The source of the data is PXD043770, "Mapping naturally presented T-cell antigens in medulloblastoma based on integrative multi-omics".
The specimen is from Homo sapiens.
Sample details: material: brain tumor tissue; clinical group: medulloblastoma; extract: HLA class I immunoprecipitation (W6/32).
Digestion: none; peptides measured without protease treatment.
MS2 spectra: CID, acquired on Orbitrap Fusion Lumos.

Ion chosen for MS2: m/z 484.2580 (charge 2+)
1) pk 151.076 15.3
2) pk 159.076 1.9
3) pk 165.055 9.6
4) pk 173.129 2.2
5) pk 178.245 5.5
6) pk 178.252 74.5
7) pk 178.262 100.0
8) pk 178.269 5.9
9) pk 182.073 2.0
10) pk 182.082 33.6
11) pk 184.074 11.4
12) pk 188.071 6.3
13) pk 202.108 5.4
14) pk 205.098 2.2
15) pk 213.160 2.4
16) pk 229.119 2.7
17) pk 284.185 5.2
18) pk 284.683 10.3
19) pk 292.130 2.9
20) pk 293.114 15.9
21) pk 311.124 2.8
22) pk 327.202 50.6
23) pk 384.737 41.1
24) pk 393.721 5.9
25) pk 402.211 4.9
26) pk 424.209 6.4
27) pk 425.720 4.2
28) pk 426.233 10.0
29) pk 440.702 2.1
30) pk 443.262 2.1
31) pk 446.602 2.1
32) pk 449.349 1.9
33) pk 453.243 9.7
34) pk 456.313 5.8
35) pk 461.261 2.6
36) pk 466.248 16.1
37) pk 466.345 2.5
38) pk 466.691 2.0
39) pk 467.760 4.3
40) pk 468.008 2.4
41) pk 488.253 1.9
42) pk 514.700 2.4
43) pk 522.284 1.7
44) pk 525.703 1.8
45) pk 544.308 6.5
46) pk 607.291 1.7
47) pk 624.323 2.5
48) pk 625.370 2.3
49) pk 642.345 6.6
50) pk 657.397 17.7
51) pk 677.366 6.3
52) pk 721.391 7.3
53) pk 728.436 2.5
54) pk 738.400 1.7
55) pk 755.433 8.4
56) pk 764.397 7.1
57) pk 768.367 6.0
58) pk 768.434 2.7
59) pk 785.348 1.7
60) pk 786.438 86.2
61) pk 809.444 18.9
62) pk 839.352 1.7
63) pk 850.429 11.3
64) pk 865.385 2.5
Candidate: GTGKVTLEY
Assignment confidence: 99%
Mods: none
Chemical formula: C43H70N10O15
Theoretical neutral mass: 966.5022 Da
Share of listed intensity explained: 30%
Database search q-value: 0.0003
Taxon: Homo sapiens
Neutral mass: 966.501 Da
Assigned peaks: 159.076 b2, 182.082 y1, 293.114 y2-H2O, 311.124 y2, 393.721 b8 2+, 424.209 y3, 426.233 b5-NH3, 443.262 b5, 544.308 b6, 624.323 y5, 657.397 b7, 768.434 b8-H2O, 786.438 b8, 809.444 y7